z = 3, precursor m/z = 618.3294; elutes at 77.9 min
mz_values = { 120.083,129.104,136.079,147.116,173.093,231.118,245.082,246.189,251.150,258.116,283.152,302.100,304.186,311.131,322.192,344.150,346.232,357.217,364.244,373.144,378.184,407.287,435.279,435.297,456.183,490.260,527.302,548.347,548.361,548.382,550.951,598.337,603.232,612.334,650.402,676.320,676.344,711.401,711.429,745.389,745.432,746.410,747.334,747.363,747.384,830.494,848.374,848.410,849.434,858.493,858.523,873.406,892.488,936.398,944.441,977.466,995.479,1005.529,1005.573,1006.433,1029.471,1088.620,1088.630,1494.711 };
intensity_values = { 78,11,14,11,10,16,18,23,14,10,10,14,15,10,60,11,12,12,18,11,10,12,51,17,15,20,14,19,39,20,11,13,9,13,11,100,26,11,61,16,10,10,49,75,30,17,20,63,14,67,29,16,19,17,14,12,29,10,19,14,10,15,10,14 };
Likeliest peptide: AIHLIYFFTAGEDEVK [high, 99%]
Modified residues: none | Calculated monoisotopic mass: 1851.9407 Da | Precursor mass error: +13.8 ppm | Matched intensity: 59% | From protein: Obg-like ATPase 1 (CHLRE_02g104900v5, A8I495) | Location: 298-313 | Organism: Chlamydomonas reinhardtii | Neutral mass: 1851.966 Da
Matched peaks: 120.08 = imm. F, 129.10 = y1-H2O+, 136.08 = imm. Y, 147.12 = y1+, 173.09 = TA internal, 245.08 = ED internal, 246.19 = y2+, 302.10 = GED internal, 304.19 = b3-H2O+, 322.19 = b3+, 344.15 = DEV internal, 357.22 = y3-H2O+, 435.28 = b4+, 490.26 = y4+, 527.30 = HLIY internal, 548.36 = b5+, 612.33 = p-H2O+++, 676.32 = y6+, 711.43 = b6+, 747.36 = y7+, 848.41 = y8+, 858.49 = b7+, 977.47 = y9-H2O+, 995.48 = y9+, 1005.57 = b8+, 1088.62 = b9-H2O+

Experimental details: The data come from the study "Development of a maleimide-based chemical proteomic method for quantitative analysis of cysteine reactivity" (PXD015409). The origin of the sample is Chlamydomonas reinhardtii. The study develops a chemical proteomic method that uses the thiol-specific probe N-propargylmaleimide to label reactive cysteines and quantify site-specific cysteine reactivity. The material is wild-type Chlamydomonas reinhardtii cells grown to mid-log phase. Sample conditions: strain: CC-2895 6145c mt-; genotype: wild type; material: cells; medium: Tris-acetate-phosphate (TAP); time: mid-log phase; treatment: N-propargylmaleimide labelling. Proteins were proteolysed with trypsin. The instrument used was TripleTOF 5600.